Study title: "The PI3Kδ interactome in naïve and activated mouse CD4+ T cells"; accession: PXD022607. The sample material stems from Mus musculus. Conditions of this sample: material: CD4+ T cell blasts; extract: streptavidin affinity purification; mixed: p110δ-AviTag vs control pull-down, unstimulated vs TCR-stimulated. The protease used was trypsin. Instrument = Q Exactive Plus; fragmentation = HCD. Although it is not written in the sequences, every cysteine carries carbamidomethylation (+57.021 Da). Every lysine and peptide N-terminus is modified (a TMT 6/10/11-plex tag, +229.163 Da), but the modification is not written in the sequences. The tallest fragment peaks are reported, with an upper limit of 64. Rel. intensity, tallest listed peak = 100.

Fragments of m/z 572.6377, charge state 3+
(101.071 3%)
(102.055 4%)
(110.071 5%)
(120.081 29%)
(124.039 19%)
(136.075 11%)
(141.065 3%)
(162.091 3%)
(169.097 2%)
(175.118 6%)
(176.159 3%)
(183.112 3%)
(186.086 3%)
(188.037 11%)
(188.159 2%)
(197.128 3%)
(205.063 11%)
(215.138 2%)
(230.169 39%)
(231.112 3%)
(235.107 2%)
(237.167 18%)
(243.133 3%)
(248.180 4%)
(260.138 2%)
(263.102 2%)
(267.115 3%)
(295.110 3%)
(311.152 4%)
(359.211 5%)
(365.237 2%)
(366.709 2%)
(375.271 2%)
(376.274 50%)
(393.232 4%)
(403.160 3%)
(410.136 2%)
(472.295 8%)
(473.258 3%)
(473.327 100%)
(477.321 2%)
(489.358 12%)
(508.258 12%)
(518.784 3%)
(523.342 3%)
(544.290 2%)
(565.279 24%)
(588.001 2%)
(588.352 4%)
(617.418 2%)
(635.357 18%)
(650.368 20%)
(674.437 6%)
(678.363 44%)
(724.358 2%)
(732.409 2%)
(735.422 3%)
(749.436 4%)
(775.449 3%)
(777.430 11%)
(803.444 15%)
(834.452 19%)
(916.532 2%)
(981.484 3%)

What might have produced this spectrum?
YDGLVGM[Oxidation]FDPK
Confidence: 99%
Also possible: none in contention

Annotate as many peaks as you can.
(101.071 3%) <?>
(102.055 4%) <?>
(110.071 5%) <?>
(120.081 29%) <immonium F>
(124.039 19%) <?>
(136.075 11%) <immonium Y>
(141.065 3%) <?>
(162.091 3%) <?>
(169.097 2%) <?>
(175.118 6%) <?>
(176.159 3%) <?>
(183.112 3%) <?>
(186.086 3%) <?>
(188.037 11%) <?>
(188.159 2%) <?>
(197.128 3%) <?>
(205.063 11%) <int GM[Oxidation]>
(215.138 2%) <?>
(230.169 39%) <intact tag>
(231.112 3%) <?>
(235.107 2%) <int FD-CO>
(237.167 18%) <y2²⁺>
(243.133 3%) <?>
(248.180 4%) <?>
(260.138 2%) <?>
(263.102 2%) <int FD>
(267.115 3%) <int M[Oxidation]F-CO>
(295.110 3%) <int M[Oxidation]F>
(311.152 4%) <?>
(359.211 5%) <y4-H2O²⁺>
(365.237 2%) <a1>
(366.709 2%) <?>
(375.271 2%) <?>
(376.274 50%) <y1>
(393.232 4%) <b1>
(403.160 3%) <?>
(410.136 2%) <int M[Oxidation]FD>
(472.295 8%) <?>
(473.258 3%) <?>
(473.327 100%) <y2>
(477.321 2%) <?>
(489.358 12%) <?>
(508.258 12%) <b2>
(518.784 3%) <?>
(523.342 3%) <?>
(544.290 2%) <?>
(565.279 24%) <b3>
(588.001 2%) <?>
(588.352 4%) <y3>
(617.418 2%) <?>
(635.357 18%) <?>
(650.368 20%) <a4>
(674.437 6%) <?>
(678.363 44%) <b4>
(724.358 2%) <?>
(732.409 2%) <?>
(735.422 3%) <y4>
(749.436 4%) <a5>
(775.449 3%) <?>
(777.430 11%) <b5>
(803.444 15%) <?>
(834.452 19%) <b6>
(916.532 2%) <?>
(981.484 3%) <b7>

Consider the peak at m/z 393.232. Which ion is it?
m/z 393.232 is assigned as b1, that is, the first residue (Y), charge 1+.

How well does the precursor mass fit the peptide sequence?
The theoretical value, m/z 572.6408, yields a relative error of -5.4 ppm.

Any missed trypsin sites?
No missed cleavages.

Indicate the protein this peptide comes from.
Histidine--tRNA ligase, cytoplasmic (Hars1, Q61035), residues 363 to 373.